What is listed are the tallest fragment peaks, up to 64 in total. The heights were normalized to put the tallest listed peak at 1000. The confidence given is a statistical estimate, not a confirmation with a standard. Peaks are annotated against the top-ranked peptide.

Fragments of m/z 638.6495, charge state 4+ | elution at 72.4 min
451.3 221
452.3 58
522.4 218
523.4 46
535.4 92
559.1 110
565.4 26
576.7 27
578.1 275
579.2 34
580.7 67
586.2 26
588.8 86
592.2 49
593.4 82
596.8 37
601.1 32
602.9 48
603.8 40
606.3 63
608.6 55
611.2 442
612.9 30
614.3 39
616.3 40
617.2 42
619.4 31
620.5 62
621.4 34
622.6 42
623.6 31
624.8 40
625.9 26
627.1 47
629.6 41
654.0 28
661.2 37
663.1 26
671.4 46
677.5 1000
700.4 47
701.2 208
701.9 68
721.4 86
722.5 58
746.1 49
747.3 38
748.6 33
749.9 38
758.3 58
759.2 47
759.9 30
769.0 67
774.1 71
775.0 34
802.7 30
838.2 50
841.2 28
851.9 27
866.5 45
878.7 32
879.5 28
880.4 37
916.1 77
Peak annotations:
  451.3 y1+
  522.4 y2+
  593.4 y3+
  721.4 y4+
  452.3 y1+ iso1
  523.4 y2+ iso1
Peptide: (+304.21)-K(+304.21)GDALVVAQLAGVQAAK(+304.21)
Confidence in the match: 99%
PTMs: a TMTpro tag on the N-terminus, a TMTpro tag on K1 and a TMTpro tag on K17 | Calculated mass: 2550.5679 Da | Intensity explained: 14% | Protein's organism: Homo sapiens | Observed mass: 2550.569 Da | Order not fixed by the main ion series: K1-V13

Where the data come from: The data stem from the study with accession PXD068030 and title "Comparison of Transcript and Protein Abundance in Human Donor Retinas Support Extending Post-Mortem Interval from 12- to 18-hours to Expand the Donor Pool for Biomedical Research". This one is from Homo sapiens. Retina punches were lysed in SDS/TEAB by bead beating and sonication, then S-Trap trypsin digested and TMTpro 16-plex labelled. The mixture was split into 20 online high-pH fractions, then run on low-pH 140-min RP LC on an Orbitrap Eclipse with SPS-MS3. Conditions of this sample: material: retina (macular punch inferior to fovea); mixed in multiplex: post-mortem interval 12 h and 18 h, 7 donors; fraction: high pH fraction 35% acetonitrile. Proteins were subjected to digestion with trypsin. Instrument: Orbitrap Eclipse; fragmentation: CID. The fragment scans are low resolution (about ±0.5 m/z).